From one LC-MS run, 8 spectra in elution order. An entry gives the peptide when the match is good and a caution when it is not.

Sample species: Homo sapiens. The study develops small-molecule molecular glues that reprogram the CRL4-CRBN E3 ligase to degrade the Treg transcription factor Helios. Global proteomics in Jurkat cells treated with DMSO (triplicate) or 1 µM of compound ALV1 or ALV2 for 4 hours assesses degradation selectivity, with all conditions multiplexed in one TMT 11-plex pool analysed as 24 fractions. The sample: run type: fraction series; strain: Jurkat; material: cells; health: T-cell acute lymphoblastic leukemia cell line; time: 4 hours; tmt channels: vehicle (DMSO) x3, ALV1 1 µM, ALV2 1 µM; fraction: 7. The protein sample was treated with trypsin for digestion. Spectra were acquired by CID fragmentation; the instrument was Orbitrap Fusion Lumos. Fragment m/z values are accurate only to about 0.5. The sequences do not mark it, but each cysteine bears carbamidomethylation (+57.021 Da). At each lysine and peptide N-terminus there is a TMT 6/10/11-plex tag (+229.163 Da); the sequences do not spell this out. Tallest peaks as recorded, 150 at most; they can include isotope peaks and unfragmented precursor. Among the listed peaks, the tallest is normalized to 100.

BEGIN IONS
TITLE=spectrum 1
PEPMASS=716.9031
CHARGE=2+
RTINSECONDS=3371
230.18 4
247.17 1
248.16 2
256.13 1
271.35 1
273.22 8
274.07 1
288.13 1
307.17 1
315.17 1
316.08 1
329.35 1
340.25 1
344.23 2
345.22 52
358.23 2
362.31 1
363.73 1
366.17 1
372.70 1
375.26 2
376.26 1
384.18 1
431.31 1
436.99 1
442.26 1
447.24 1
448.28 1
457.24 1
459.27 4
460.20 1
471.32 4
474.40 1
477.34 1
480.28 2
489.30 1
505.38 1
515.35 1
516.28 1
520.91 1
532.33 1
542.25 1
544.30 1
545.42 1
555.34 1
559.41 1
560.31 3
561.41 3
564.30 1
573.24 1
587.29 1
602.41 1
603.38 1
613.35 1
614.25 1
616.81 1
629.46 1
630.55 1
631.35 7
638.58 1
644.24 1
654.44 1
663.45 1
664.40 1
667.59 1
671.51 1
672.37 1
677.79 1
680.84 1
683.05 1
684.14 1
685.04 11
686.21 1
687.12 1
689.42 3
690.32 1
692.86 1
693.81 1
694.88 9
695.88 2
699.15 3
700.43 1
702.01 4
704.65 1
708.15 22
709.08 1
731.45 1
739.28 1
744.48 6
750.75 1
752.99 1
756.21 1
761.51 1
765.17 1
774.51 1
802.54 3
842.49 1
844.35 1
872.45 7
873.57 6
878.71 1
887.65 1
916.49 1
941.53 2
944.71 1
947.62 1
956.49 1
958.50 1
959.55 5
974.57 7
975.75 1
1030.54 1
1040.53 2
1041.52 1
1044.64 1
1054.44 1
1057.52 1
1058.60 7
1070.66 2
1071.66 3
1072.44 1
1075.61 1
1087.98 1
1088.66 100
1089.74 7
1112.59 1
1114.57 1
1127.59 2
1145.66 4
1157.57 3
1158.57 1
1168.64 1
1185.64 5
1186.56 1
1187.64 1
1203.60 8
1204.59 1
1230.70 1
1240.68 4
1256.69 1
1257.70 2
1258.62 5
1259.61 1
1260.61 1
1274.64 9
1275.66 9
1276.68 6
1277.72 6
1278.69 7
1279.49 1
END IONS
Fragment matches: y6 689.42, y7 +L 802.54, y9 +TA 974.57, y10 +N 1088.66, b1 +N[Deamidated] 345.22, b2 +N 459.27, b3 +T 560.31, b4 +A 631.35, b5 +L 744.48, b6 +Q 872.45, b7 +S 959.55, b8 +V 1058.60, b9 +S 1145.66, b10 +L 1258.62, y3-NH3 358.23, y10-H2O 1070.66, y10-NH3 1071.66, b7-H2O 941.53, b8-H2O 1040.53, b9-H2O 1127.59, b10-H2O 1240.68, p-H2O++ 708.15, b2 M+1 460.20, y6 M+1 690.32, y9 M+1 975.75, b8-H2O M+1 1041.52, y10 M+1 1089.74, b10 M+1 1259.61
Ranking:
#1 N[Deamidated]NTALQSVSLR (85%)
#2 NN[Deamidated]TALQSVSLR (10%)
The peaks do not settle the modification site.
Formula: C57[13C]4H106N17[15N]O21
Calculated mass: 1431.7884 Da
Precursor error: +2.2 ppm
Share of listed intensity explained: 61%
Source protein: Rho guanine nucleotide exchange factor 2 (ARHGEF2, Q92974)
Measured neutral mass: 1431.792 Da
Order not shown by the fragments: none

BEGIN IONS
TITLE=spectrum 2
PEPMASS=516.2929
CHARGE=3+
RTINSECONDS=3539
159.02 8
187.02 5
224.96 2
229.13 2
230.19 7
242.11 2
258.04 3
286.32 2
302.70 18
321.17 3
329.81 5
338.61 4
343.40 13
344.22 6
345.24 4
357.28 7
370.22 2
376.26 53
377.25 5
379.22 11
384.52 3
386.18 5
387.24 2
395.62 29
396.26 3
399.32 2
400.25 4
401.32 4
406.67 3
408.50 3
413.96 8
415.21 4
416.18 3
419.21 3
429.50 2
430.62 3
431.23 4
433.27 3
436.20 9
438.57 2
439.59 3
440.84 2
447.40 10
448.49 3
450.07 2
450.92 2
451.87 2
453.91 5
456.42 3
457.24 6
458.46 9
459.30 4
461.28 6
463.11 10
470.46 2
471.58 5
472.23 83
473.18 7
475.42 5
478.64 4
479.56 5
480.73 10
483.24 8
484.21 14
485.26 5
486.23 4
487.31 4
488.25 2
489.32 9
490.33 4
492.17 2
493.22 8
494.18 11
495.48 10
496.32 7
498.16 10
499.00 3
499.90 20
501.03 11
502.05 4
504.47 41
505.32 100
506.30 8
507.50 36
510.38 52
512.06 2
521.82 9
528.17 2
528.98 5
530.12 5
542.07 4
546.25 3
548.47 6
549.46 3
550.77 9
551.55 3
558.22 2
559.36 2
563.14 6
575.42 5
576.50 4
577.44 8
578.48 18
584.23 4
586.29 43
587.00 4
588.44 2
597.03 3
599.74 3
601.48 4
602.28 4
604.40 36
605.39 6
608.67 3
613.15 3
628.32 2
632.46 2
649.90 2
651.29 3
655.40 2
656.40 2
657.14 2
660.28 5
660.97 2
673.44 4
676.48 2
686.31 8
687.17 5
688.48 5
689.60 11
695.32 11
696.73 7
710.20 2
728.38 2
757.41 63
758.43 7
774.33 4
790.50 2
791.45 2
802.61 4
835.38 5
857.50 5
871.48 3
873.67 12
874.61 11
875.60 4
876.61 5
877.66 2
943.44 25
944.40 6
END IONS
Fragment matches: y1 +K 376.26, y2 +E 505.32, y3 +V 604.40, y3++ 302.70, y4 +W 790.50, y4++ 395.62, b4 686.31, b5 +A 757.41, b5++ 379.22, b6 +W 943.44, b6++ 472.23, b7++ +V 521.82, b8++ +E 586.29, y7-H2O++ 550.77, b8-H2O++ 577.44, p-H2O+++ 510.38, y1 M+1 377.25, y2 M+1 506.30, y3 M+1 605.39, b4 M+1 687.17, b5 M+1 758.43, b6 M+1 944.40
Ranking:
#1 AQQEAWVEK (85%)
Formula: C64[13C]8H113N15[15N]2O20
Calculated mass: 1545.8557 Da
Precursor error: +0.8 ppm
Share of listed intensity explained: 46%
Measured neutral mass: 1545.857 Da
Order not shown by the fragments: A1-E4

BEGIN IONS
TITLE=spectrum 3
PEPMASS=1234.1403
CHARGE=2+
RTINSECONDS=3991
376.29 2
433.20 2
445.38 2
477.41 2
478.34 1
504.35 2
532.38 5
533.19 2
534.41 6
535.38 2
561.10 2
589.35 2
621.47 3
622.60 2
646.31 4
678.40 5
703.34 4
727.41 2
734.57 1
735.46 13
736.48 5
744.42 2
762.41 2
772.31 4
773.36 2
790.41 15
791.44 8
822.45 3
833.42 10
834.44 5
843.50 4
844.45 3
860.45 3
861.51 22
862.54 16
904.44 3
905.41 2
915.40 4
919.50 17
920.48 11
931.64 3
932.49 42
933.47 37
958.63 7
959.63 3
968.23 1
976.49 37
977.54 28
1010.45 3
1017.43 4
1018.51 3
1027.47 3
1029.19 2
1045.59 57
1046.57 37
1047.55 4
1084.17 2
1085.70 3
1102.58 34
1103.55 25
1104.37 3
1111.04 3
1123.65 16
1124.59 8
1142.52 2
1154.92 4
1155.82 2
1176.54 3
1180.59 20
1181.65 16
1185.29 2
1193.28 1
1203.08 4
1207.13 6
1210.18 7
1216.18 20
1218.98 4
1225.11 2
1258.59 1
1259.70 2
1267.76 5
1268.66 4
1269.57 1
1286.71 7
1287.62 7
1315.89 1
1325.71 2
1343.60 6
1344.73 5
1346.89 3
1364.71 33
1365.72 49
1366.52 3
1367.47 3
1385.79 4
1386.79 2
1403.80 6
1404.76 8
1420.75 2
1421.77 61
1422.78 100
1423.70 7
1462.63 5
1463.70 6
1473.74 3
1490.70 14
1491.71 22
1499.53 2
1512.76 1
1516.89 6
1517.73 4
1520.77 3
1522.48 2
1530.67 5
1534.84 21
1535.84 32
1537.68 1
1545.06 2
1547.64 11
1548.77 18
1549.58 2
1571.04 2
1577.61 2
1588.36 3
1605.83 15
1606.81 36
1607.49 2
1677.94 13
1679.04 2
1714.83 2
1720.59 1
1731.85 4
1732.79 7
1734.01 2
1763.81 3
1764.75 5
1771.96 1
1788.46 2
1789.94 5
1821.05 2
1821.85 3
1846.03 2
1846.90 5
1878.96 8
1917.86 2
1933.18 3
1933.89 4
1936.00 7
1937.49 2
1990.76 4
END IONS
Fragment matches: y1 +K 376.29, y2 +T 477.41, y3 +G 534.41, y4 +S 621.47, y5 +G 678.40, y6 +G 735.46, y7 +S 822.45, y8 +P 919.50, y9 +G 976.49, y10 +F 1123.65, y11 +G 1180.59, y12 +S 1267.76, y13 +P 1364.71, y14 +G 1421.77, y15 +L 1534.84, y16 +A 1605.83, y19 +GSA 1821.05, b4 532.38, b5 +G 589.35, b6 +G 646.31, b7 +G 703.34, b8 +S 790.41, b9 +A 861.51, b10 +A 932.49, b11 +L 1045.59, b12 +G 1102.58, b14 +PS 1286.71, b15 +G 1343.60, b16 +F 1490.70, b17 +G 1547.64, b19 +PS 1731.85, y9-H2O 958.63, y14-H2O 1403.80, y14-NH3 1404.76, y15-H2O 1516.89, b8-H2O 772.31, b9-H2O 843.50, b11-H2O 1027.47, b15-H2O 1325.71, a8 762.41, a9 833.42, a10 904.44, y3 M+1 535.38, y6 M+1 736.48, b8-H2O M+1 773.36, b8 M+1 791.44, b9 M+1 862.54, y8 M+1 920.48, y9-H2O M+1 959.63, y9 M+1 977.54, b11 M+1 1046.57, b12 M+1 1103.55, y10 M+1 1124.59, b15 M+1 1344.73, y19 M+1 1821.85
Ranking:
#1 ASGSGGGSAALGPSGFGPSGGSGTK isolated at M+1 (99%)
Formula: C98[13C]8H170N28[15N]2O37
Calculated mass: 2465.2552 Da
Share of listed intensity explained: 54%
Source protein: Bromodomain-containing protein 2 (BRD2, P25440)
Measured neutral mass: 2466.266 Da (M+1 peak)
Order not shown by the fragments: A1-S4

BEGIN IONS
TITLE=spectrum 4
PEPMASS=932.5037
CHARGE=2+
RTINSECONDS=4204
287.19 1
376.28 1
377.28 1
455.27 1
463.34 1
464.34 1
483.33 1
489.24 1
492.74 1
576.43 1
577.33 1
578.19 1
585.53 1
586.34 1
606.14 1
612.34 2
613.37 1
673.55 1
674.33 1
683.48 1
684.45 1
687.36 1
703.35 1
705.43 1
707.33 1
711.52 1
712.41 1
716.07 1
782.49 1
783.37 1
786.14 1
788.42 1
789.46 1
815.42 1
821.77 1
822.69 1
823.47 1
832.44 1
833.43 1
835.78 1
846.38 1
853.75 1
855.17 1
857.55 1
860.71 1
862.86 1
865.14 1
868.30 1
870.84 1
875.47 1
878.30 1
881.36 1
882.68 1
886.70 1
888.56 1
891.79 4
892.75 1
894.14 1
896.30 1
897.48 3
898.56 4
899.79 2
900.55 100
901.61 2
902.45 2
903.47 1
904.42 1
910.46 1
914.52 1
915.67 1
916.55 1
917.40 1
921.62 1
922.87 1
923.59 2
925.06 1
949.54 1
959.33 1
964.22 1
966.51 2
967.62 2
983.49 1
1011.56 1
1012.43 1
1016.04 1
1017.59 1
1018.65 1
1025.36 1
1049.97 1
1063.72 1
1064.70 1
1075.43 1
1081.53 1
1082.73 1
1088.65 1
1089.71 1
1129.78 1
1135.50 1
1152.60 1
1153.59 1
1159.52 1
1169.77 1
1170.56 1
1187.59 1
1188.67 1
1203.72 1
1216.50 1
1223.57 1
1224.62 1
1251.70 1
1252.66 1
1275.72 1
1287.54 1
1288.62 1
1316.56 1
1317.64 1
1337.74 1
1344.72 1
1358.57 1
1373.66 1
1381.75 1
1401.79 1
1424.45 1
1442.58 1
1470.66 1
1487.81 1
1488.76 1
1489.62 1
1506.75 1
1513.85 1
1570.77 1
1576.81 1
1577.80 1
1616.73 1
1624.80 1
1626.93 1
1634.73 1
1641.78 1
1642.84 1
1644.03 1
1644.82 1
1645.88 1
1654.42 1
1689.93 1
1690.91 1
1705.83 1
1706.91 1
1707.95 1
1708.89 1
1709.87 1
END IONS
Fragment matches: y6 966.51, b7 897.48
Ranking:
#1 GPVEVADNM[Oxidation]ELSK isolated at M+1 (90%)
Formula: C74[13C]8H137N17[15N]2O27S
Calculated mass: 1861.9861 Da
Share of listed intensity explained: 3%
Source protein: Outer kinetochore KNL1 complex subunit KNL1 (KNL1, Q8NG31)
Measured neutral mass: 1862.993 Da (M+1 peak)
Order not shown by the fragments: G1-D7, N8-K13

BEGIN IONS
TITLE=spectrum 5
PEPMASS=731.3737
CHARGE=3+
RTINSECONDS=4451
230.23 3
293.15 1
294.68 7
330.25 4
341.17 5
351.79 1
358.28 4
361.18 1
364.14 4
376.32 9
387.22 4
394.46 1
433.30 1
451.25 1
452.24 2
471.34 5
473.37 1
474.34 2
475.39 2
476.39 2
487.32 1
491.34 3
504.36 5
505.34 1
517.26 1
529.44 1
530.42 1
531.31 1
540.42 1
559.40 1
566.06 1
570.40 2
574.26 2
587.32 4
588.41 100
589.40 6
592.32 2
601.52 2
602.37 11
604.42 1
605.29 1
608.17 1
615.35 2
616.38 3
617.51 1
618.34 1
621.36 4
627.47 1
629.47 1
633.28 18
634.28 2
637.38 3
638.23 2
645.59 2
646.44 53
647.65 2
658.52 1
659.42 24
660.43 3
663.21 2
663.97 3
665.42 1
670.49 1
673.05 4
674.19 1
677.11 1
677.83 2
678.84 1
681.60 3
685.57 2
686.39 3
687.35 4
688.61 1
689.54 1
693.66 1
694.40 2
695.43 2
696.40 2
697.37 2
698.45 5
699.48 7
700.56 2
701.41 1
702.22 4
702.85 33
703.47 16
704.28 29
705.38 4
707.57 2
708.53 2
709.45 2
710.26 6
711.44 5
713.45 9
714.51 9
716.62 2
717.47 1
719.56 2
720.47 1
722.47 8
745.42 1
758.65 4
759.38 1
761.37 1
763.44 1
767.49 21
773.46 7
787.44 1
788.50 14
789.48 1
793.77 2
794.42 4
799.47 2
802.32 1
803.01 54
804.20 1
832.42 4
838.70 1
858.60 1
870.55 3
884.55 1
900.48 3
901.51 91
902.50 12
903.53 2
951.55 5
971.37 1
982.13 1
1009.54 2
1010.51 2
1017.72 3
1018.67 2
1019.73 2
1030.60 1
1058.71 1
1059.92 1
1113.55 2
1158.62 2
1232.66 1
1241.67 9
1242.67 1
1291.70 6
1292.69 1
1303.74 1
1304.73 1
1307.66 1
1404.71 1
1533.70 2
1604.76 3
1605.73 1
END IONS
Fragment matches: y1 +K 376.32, y2 +D 491.34, y4 +AP 659.42, y4++ 330.25, y5 +E 788.50, y6 +Y 951.55, y6++ 476.39, y9 +PDQ 1291.70, y9++ 646.44, b5 773.46, b6 +Q 901.51, b9 +PDQ 1241.67, b9++ 621.36, b10++ +Y 702.85, b11++ +E 767.49, y1-H2O 358.28, y9-H2O++ 637.38, y3 or b3 588.41, y12++ or b12++ 803.01, y4 M+1 660.43, y5 M+1 789.48, b6 M+1 902.50, b9 M+1 1242.67, y9 M+1 1292.69
Ranking:
#1 MLNNAQPDQYEAPDK (99%)
Formula: C89[13C]8H152N22[15N]2O31S
Calculated mass: 2191.0985 Da
Precursor error: +0.3 ppm
Share of listed intensity explained: 57%
Source protein: Transportin-1 (TNPO1, Q92973)
Measured neutral mass: 2191.099 Da
Order not shown by the fragments: M1-A5, P7-Q9, A12-P13

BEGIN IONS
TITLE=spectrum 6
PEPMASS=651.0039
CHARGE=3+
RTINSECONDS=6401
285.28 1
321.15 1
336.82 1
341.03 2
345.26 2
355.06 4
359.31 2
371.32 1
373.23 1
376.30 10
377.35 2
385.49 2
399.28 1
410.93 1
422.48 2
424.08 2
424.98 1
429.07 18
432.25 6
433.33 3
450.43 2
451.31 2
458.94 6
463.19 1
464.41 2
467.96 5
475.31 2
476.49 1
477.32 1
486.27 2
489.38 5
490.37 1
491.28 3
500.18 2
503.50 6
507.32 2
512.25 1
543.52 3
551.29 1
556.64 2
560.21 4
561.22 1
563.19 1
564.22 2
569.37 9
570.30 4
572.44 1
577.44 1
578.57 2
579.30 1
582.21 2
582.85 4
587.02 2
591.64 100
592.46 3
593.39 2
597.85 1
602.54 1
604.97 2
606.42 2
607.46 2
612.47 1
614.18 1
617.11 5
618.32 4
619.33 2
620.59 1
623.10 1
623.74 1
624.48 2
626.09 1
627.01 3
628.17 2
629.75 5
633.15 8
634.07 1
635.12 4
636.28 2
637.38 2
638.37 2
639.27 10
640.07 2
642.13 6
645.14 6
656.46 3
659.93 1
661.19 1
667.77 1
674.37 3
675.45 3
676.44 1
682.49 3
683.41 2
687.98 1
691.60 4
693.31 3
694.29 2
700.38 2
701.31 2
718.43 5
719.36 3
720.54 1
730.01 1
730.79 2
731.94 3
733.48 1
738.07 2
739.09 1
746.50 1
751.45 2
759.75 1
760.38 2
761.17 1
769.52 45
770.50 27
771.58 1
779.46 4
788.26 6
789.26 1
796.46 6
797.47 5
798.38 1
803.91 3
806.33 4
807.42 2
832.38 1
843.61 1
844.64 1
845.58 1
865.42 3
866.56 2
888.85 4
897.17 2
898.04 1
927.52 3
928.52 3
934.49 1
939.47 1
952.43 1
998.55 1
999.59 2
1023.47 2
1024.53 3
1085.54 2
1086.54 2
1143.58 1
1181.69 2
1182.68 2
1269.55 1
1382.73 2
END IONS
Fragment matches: y4 432.25, y5 +H 569.37, y7 +NL 796.46, y8 +M 927.52, y10 +SA 1085.54, b3 +GCI 560.21, b5 +GT 718.43, b6 +F 865.42, b8 +SA 1023.47, y7-NH3 779.46, b2-H2O 429.07, b5-H2O 700.38, b3 M+1 561.22, y5 M+1 570.30, y10 M+1 1086.54
Ranking:
#1 GCIGTFSAMNLHSGLR isolated at M+1 (60%)
#2 GCIGTFSAMN[Deamidated]LHSGLR (35%)
Deamidation and a 13C precursor both add about 1 Da.
Measured neutral mass: 1949.990 Da (M+1 peak)

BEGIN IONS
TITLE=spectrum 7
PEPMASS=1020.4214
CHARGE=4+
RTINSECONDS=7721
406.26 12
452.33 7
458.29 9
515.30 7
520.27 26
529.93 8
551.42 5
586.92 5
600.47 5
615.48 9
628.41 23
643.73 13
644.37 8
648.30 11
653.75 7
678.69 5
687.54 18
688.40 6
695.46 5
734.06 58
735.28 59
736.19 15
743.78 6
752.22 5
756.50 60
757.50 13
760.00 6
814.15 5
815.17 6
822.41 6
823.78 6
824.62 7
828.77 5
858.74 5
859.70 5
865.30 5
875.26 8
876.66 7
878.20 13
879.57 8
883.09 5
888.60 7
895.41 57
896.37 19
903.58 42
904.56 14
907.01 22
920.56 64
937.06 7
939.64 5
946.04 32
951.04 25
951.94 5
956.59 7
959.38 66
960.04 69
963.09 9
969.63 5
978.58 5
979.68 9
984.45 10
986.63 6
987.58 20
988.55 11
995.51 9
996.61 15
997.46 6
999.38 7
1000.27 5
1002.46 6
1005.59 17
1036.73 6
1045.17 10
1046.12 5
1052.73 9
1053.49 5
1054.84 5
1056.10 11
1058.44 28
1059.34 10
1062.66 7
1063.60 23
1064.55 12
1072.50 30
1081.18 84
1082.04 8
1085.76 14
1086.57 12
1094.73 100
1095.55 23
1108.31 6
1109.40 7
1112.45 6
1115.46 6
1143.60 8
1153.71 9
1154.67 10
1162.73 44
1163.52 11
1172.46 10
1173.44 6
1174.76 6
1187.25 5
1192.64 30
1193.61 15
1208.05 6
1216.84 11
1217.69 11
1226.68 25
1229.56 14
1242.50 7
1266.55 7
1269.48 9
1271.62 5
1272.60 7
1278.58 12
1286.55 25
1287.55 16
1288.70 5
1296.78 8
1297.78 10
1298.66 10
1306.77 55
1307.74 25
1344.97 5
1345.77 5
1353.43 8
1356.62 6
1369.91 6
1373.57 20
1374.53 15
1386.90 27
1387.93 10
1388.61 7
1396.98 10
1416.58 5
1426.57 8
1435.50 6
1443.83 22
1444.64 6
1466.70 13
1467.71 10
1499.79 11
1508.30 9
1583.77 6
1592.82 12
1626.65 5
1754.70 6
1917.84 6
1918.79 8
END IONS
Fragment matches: y3 +CAR 406.26, y4 +N 520.27, y5 +Q 648.30, y6 +S 735.28, y7 +C 895.41, y8 +Y 1058.44, y9 +N 1172.46, y10 +G 1229.56, y10++ 615.48, y11 +G 1286.55, y12 +S 1373.57, y12++ 687.54, y16++ 946.04, y17++ +V 995.51, y18++ +N 1052.73, y19++ +G 1081.18, y20++ +Y 1162.73, y21++ +Q 1226.68, y23++ +CC 1386.90, y24++ +N 1443.83, y25++ +E 1508.30, b2 +VE 458.29, b3 +G 515.30, b4 +L 628.41, b5 +Q 756.50, b6 +F 903.58, b7 +C 1063.60, b8 +E 1192.64, b10 +NC 1466.70, b10++ 734.06, b11 +C 1626.65, b12 +Q 1754.70, b13 +Y 1917.84, b15++ +GN 1045.17, b16++ +V 1094.73, b18++ +DE 1216.84, b20++ +CL 1353.43, y11-NH3 1269.48, y21-H2O++ 1217.69, b16-H2O++ 1085.76, a4 600.47, y22++ or b9 1306.77, y6 M+1 736.19, b5 M+1 757.50, y7 M+1 896.37, b6 M+1 904.56, y8 M+1 1059.34, b7 M+1 1064.55, y9 M+1 1173.44, b8 M+1 1193.61, y11 M+1 1287.55, y12 M+1 1374.53, b10 M+1 1467.71, b13 M+1 1918.79
Ranking:
#1 VEGLQFCENCCQYGNVDECLSGGNYCSQNCAR isolated at M+1 (90%)
Formula: C160[13C]4H250N49[15N]O60S6
Calculated mass: 4076.6477 Da
Share of listed intensity explained: 55%
Source protein: Lethal(3)malignant brain tumor-like protein 3 (L3MBTL3, Q96JM7)
Measured neutral mass: 4077.656 Da (M+1 peak)
Order not shown by the fragments: V1-E2, D17-E18, C19-L20, C30-R32

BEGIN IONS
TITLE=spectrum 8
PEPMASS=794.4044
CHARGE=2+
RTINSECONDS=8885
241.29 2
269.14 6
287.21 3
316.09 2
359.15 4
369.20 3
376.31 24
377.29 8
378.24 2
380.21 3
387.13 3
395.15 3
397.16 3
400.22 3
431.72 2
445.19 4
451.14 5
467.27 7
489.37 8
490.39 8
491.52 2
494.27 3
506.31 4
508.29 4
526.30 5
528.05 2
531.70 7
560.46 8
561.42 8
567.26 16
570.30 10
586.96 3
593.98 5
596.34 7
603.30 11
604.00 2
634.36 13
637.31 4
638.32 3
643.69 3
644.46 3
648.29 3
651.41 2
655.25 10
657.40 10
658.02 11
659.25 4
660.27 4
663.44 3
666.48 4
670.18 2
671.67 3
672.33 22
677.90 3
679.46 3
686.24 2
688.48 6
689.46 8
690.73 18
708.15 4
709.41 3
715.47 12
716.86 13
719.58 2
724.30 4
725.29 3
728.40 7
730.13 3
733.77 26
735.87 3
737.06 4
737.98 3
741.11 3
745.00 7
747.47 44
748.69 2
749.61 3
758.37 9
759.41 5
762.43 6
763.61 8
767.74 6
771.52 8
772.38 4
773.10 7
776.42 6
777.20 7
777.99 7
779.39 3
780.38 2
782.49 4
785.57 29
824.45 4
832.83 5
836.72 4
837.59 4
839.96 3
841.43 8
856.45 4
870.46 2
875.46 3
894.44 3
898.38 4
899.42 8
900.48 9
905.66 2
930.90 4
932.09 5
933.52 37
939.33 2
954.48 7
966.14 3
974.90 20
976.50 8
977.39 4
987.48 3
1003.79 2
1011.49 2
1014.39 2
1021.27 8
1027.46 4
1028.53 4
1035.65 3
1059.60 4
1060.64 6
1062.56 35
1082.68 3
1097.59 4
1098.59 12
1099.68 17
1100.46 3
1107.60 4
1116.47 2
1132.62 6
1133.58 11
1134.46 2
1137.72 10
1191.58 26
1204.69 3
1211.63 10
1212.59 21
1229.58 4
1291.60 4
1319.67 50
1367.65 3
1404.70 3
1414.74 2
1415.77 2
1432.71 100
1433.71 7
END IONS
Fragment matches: y2 +LH 269.14, y3 +Q 397.16, y4 +E 526.30, y5 +E 655.25, y6 +W 841.43, y7 +L 954.48, y9 +FQ 1229.58, b1 +E 359.15, b2 +F 506.31, b3 +Q 634.36, b4 +L 747.47, b5 +W 933.52, b6 +E 1062.56, b7 +E 1191.58, b8 +Q 1319.67, b9 +L 1432.71, y3-NH3 380.21, y4-H2O 508.29, y5-H2O 637.31, y9-H2O 1211.63, y9-NH3 1212.59, b9-H2O 1414.74, p-H2O++ 785.57, b9 M+1 1433.71
Ranking:
#1 EFQLWEEQLH (99%)
Formula: C71[13C]4H107N16[15N]O21
Calculated mass: 1586.7932 Da
Precursor error: +0.7 ppm
Share of listed intensity explained: 38%
Source protein: YLP motif-containing protein 1 (YLPM1, P49750)
Measured neutral mass: 1586.794 Da
Order not shown by the fragments: none